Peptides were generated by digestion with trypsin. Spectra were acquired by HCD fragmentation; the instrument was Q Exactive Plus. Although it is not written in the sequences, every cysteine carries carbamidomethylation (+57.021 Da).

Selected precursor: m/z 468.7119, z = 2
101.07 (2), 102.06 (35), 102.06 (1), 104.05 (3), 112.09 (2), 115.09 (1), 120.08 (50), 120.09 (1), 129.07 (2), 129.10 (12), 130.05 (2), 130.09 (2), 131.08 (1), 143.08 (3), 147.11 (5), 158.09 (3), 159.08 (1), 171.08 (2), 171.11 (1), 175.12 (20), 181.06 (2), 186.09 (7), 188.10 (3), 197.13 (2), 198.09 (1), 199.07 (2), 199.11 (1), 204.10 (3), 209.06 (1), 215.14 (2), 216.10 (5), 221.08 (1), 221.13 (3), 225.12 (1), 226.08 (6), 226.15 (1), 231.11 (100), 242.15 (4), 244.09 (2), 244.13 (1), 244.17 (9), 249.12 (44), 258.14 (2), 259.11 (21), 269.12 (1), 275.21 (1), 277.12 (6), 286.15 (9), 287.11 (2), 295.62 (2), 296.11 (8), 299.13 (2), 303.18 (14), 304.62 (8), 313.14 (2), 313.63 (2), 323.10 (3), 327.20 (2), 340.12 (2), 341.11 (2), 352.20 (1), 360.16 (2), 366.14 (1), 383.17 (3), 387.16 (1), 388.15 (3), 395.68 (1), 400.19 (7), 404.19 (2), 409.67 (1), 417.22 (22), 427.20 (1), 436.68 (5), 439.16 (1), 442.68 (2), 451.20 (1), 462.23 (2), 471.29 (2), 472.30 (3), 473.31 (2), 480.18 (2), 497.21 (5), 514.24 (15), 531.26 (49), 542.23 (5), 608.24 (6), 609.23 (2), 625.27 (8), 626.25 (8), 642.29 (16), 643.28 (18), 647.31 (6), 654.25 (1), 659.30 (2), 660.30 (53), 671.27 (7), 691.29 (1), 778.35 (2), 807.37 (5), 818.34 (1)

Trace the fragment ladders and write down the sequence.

The precursor is at m/z 468.7119, its charge is 2+, and its neutral mass is 935.409 Da.

For the y series, read from the C-terminus and start from water plus a proton (19.018):
y1 175.12: +156.10 = R
y2 303.18: +128.06 = Q
y3 417.22: +114.04 = N
y4 531.26: +114.04 = N
y5 660.30: +129.04 = E
y6 807.37: +147.07 = F
Gap between the last y ion and the whole peptide (MH+): 129.05 = E

Matched peptide: EFENNQR. Calculated mass: 935.410 Da.

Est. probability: 0.99
Labelled peaks:
immonium Q: 101.07
a1: 102.06
immonium R-NH3: 112.09
immonium F: 120.08
y1-NH3: 158.09
y1: 175.12
int. EN-CO: 216.10
int. EN-H2O: 226.08
int. EN: 244.09
a2: 249.12
b2-H2O: 259.11
b2: 277.12
y2-NH3: 286.15
y2: 303.18
b3-H2O: 388.15
y6-NH3++: 395.68
y3-NH3: 400.19
y6++: 404.19
y3: 417.22
y4-NH3: 514.24
y4: 531.26
y5-H2O: 642.29
y5-NH3: 643.28
y5: 660.30
y6: 807.37